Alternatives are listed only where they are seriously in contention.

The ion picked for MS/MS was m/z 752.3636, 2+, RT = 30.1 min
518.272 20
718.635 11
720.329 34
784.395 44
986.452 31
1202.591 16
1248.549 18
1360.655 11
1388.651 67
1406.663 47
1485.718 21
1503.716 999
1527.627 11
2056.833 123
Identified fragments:
m/z 784.395: y(8)
m/z 986.452: y(10)
m/z 1248.549: y(12)
m/z 518.272: b(4)
m/z 720.329: b(6)
m/z 1202.591: b(11)
m/z 1388.651: b(13)
m/z 1360.655: a(13)
m/z 1503.716: p
Peptide: VRFDSDAASPRGEP
How sure: 90%
Modified residues: none | Elemental formula: C63H98N20O23 | Precursor error: +0.8 ppm | Explained intensity: 85% | Backbone bonds with an ion: 5 of 13 | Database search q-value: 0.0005 | Protein match: HLA class I histocompatibility antigen, C alpha chain (HLA-C, P10321) | Protein positions: 58-71 | Protein's organism: Homo sapiens | Precursor neutral mass: 1502.713 Da

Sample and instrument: The analysed material came from Homo sapiens. Cells lysed, HLA-DQ purified with anti-DQ antibody (SPV-L3), peptides eluted with acetic acid, RP-HPLC fractionated, concatenated fractions analysed by nanoLC on Orbitrap Fusion, data-dependent acquisition. Conditions of this sample: material: B lymphoblastoid cells (EBV-transformed), HLA-DQ8 immunopurified peptides; extract: anti-HLA-DQ immunoaffinity, acid elution. Prep note: protease digestion skipped. The peptides were measured on Orbitrap Fusion.